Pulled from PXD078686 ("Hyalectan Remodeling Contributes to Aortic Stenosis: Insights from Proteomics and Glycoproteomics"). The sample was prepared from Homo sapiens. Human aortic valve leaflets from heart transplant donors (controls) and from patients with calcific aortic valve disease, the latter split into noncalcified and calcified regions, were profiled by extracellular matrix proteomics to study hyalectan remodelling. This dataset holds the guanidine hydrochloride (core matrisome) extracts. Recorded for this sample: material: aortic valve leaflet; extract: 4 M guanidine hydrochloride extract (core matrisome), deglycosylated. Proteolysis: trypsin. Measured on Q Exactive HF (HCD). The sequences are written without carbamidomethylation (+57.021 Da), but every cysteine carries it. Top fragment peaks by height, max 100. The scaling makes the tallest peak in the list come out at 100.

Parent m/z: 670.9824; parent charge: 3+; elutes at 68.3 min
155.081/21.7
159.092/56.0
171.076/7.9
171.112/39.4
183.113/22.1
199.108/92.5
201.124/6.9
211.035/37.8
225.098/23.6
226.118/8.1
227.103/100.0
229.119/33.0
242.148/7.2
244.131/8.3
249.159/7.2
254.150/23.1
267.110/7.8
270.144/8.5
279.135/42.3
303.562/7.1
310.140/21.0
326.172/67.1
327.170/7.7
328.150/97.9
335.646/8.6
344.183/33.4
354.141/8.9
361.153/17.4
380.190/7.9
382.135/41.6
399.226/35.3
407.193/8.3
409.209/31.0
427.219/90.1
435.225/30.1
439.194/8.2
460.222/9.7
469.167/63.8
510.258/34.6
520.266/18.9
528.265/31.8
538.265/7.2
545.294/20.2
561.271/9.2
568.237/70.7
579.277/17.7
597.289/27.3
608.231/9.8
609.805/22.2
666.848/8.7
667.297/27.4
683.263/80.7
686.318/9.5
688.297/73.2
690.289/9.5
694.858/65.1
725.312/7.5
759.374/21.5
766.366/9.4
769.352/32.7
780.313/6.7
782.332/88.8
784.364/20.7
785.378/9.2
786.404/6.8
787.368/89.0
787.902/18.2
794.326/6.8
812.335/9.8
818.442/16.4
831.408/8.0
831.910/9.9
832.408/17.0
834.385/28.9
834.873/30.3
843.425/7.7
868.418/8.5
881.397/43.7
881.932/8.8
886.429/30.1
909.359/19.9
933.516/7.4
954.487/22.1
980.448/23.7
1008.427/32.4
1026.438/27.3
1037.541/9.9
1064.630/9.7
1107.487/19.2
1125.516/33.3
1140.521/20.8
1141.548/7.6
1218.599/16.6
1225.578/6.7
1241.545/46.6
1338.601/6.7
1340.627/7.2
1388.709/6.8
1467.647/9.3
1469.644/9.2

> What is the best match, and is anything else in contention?
TPEVTCVVVDVSHEDPEV - very high

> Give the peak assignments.
171.112 is a2 | 199.108 is b2 | 229.119 is y2-18 | 310.140 is b3-18 | 326.172 is y3-18 | 328.150 is b3 | 344.183 is y3 | 354.141 is internal SHE | 361.153 is internal VTC | 382.135 is internal HED | 399.226 is a4 | 409.209 is b4-18 | 427.219 is b4 | 439.194 is internal DVSH | 460.222 is internal VTCV | 469.167 is internal SHED | 510.258 is b5-18 | 528.265 is b5 | 686.318 is internal PEVTCV | 688.297 is b6 | 725.312 is y6 | 759.374 is a7 | 769.352 is b7-18 | 787.368 is b7 | 794.326 is y7-18 | 812.335 is y7 | 834.385 is b15^2 | 868.418 is b8-18 | 886.429 is b8 | 1008.427 is y9-18 | 1026.438 is y9 | 1107.487 is y10-18 | 1125.516 is y10

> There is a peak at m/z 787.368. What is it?
m/z 787.368 corresponds to b7, i.e. the first 7 residues (TPEVTCV), charge 1+.

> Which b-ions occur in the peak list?
b2, b3, b4, b5, b6, b7, b8 and b15.

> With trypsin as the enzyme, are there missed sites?
No site was missed.

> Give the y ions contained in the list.
y3, y6, y7, y9 and y10.